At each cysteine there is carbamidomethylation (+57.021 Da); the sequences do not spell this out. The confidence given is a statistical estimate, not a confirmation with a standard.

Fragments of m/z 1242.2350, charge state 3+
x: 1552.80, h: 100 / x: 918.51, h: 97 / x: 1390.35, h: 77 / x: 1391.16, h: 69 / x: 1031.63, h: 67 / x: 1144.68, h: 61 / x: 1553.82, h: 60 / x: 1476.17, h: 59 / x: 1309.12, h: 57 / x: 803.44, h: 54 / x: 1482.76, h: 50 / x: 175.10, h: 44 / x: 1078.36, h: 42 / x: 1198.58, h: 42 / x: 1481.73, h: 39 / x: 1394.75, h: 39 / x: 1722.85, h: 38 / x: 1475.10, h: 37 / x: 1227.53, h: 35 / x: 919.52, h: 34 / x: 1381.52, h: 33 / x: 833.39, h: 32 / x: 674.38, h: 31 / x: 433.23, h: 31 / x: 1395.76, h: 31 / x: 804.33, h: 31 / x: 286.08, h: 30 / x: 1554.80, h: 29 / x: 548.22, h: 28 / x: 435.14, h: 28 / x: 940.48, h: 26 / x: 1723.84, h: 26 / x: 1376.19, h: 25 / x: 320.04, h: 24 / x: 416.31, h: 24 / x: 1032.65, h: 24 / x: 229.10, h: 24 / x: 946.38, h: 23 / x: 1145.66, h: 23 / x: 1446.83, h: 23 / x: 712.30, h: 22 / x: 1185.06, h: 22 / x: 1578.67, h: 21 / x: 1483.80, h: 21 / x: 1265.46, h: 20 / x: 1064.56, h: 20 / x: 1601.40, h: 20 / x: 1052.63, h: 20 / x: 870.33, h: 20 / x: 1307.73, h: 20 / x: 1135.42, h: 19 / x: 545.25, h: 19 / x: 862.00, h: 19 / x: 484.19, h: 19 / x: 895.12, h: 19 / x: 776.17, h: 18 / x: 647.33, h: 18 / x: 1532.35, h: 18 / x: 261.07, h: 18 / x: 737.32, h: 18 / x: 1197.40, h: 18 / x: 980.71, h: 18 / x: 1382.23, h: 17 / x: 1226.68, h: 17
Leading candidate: DLGM[Oxidation]DDLGIYSCDVTDTDGIASSYLIDEEELKR
Estimated probability: 99%
Modified residues: oxidation on M4
Calculated monoisotopic mass: 3723.6655 Da
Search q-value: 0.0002
From protein: Myomesin-1 (MYOM1, P52179)
Organism: Homo sapiens
Residues the ladder does not order: D1-L2, D6-L7, Y10-S11, D13-V14, T15-D16, T17-D18, G19-I20, L31-K32
Fragment matches: 1552.80 y13, 918.51 y7, 1390.35 y24^2+, 1031.63 y8, 1144.68 y9, 1553.82 y13 13C, 803.44 y6, 175.10 y1, 1078.36 y19^2+, 1481.73 y12, 1394.75 y11, 1722.85 y15, 1475.10 y26^2+, 833.39 b8, 674.38 y5, 433.23 b4, 1395.76 y11 13C, 804.33 y6 13C, 286.08 b3, 548.22 b5, 1723.84 y15 13C, 416.31 y3, 1032.65 y8 13C, 229.10 b2, 946.38 b9, 1145.66 y9 13C, 1446.83 y25^2+, 1185.06 y21^2+, 1265.46 y22^2+, 1307.73 y10, 545.25 y4, 862.00 y15^2+, 647.33 y17^3+

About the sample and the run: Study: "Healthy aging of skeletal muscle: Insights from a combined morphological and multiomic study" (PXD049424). The sample was prepared from Homo sapiens. The sample: material: skeletal muscle biopsy; clinical group: healthy (no neuromuscular disorder); extract: whole tissue protein lysate, tryptic digest. The proteins underwent trypsin digestion. Fragment spectra were generated by HCD and measured on Orbitrap Fusion Lumos. MS2 resolution: low (0.5 m/z tolerance).